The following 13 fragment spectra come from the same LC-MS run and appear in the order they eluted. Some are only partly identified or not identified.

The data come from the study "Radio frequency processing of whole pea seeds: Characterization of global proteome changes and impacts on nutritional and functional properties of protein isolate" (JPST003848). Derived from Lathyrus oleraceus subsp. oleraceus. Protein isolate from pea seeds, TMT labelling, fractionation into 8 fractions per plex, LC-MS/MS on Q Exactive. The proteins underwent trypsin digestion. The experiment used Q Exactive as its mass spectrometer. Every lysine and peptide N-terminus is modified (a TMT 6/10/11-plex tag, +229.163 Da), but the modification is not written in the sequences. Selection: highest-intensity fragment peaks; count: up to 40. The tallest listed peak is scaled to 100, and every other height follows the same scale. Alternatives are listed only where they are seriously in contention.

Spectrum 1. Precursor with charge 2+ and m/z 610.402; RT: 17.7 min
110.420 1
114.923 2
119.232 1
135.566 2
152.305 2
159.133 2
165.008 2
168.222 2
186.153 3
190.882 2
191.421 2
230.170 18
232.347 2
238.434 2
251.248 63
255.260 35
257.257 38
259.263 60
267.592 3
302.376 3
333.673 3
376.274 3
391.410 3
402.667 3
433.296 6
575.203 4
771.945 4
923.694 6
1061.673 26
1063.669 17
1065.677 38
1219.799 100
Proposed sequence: not identified

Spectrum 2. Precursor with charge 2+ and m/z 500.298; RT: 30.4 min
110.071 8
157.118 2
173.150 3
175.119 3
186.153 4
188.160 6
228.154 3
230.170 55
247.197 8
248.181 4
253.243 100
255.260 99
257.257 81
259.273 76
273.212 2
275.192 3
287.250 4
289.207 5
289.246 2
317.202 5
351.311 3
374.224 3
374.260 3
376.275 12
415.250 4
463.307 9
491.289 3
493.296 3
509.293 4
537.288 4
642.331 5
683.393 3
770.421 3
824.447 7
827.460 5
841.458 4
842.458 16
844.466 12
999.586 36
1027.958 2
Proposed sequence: unidentified

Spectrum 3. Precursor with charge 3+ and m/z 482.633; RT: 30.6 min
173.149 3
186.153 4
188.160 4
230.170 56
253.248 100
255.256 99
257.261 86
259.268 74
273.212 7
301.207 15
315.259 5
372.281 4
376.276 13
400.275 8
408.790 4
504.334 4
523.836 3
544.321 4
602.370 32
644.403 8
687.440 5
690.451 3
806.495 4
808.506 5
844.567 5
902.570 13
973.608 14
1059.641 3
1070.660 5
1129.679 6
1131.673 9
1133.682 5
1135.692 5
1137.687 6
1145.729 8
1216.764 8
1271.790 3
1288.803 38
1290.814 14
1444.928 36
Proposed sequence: KISDAVQAR [0.40]; else anything else [0.60]
Annotation:
230.170	cleaved tag
544.321	y5
902.570	b4
973.608	b5
1271.790	b8

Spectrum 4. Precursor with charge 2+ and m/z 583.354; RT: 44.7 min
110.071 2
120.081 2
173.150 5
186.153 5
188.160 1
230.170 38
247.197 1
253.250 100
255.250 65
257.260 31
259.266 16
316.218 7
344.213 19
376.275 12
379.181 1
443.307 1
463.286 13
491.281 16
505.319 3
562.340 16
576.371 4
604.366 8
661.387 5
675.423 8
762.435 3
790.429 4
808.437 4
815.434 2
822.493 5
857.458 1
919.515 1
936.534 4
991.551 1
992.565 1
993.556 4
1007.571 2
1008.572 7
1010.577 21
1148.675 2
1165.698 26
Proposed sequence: no reliable match

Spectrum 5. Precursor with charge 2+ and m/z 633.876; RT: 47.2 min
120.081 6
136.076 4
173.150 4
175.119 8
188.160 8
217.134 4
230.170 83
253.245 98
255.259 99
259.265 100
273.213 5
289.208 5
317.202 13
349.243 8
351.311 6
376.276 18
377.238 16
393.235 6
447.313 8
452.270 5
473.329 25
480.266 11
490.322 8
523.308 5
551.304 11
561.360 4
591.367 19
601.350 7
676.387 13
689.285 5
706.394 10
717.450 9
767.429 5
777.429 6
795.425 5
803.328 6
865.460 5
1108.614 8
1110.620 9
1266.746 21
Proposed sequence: FLADGSAK [0.95]
Calculated mass: 1265.7385 Da
Annotation:
120.081	immonium F
230.170	cleaved tag
349.243	a1
376.276	y1
377.238	b1
447.313	y2
490.322	b2
561.360	b3
591.367	y4
676.387	b4
706.394	y5
777.429	y6
1266.746	parent

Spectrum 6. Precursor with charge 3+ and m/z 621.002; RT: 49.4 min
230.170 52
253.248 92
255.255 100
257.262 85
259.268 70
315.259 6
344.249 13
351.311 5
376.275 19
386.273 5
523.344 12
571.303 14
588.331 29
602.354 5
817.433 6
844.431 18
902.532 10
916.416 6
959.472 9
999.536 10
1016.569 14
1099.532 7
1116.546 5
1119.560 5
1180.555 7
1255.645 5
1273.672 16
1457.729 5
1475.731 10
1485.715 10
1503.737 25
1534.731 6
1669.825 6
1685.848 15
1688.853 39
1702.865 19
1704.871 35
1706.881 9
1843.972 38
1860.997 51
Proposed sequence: none found

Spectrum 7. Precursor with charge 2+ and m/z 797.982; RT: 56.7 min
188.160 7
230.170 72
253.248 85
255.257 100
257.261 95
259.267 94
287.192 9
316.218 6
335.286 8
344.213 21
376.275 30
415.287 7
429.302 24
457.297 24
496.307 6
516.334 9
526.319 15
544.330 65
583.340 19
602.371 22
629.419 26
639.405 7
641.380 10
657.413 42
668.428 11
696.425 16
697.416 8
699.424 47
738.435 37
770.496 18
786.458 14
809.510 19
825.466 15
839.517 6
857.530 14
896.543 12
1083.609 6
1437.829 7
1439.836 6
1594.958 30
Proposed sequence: no peptide assigned

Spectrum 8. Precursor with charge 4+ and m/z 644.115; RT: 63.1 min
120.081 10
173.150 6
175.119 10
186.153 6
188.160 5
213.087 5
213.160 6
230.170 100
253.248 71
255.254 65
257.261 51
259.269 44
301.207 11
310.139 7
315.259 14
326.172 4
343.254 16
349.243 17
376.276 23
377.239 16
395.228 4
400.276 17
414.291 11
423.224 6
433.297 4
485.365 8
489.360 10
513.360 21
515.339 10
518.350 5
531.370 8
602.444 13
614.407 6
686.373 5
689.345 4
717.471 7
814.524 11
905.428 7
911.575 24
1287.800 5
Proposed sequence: none found

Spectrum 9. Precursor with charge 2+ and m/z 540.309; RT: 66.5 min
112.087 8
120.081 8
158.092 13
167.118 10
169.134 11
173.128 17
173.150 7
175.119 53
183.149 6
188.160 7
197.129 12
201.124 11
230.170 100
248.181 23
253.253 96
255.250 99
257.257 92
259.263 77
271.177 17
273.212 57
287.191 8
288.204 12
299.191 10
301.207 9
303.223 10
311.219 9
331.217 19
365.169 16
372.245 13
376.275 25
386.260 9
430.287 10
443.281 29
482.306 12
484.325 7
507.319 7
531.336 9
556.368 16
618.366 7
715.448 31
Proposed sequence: unassigned

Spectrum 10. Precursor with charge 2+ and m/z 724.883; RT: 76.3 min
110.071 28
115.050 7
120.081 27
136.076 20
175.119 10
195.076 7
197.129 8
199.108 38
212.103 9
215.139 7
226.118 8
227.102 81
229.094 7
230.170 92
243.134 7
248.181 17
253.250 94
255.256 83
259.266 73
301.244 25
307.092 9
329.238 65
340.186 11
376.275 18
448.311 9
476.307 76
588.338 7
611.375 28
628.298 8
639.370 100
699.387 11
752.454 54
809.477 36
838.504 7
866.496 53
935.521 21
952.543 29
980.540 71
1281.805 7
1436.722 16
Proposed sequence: not identified

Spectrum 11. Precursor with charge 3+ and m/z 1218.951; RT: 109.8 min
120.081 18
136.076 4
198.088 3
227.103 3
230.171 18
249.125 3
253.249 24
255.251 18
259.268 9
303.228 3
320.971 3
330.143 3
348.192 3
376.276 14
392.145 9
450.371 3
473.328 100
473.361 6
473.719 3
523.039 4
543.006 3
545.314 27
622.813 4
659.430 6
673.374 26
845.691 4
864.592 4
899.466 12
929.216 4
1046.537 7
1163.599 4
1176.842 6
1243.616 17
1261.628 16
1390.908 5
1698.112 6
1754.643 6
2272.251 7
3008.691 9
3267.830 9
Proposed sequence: SLDQPEFNTFEDVLSLFYGESSNFSVPK [0.90]
Calculated mass: 3653.8183 Da
Source protein: Lipoxygenase (KIW84_045817, A0A9D4XJZ1)
Residues: 290-317
Annotation:
120.081	immonium F
136.076	immonium Y
227.103	PE internal
230.171	cleaved tag
249.125	TF internal
348.192	SLF internal
376.276	y1
392.145	FED internal
473.328	y2
545.314	b3
659.430	y4
673.374	b4
899.466	b6
1046.537	b7
1243.616	b9-H2O
1261.628	b9

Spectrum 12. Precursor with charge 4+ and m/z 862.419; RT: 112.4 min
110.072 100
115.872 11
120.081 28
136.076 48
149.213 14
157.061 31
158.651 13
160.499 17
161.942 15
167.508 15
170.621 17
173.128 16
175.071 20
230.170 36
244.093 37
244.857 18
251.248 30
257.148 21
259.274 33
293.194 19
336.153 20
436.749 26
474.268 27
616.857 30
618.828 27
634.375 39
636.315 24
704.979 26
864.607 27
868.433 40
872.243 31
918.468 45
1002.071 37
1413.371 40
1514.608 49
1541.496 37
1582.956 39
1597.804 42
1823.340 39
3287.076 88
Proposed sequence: no confident match

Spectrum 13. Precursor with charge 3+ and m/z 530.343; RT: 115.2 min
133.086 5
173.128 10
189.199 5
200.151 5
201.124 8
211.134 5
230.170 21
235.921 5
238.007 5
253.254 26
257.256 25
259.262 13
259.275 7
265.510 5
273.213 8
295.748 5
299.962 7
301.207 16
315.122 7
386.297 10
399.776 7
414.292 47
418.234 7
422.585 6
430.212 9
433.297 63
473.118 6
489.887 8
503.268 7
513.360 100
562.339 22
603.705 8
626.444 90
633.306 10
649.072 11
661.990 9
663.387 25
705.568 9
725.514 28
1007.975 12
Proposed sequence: no reliable match
Seems to contain ions of: AIVIVTVTEGK, 3+, precursor 530.01. Ions: b2 414.292, y2 433.297, b3 513.360, y3 562.339, b4 626.444, y4 663.387, b5 725.514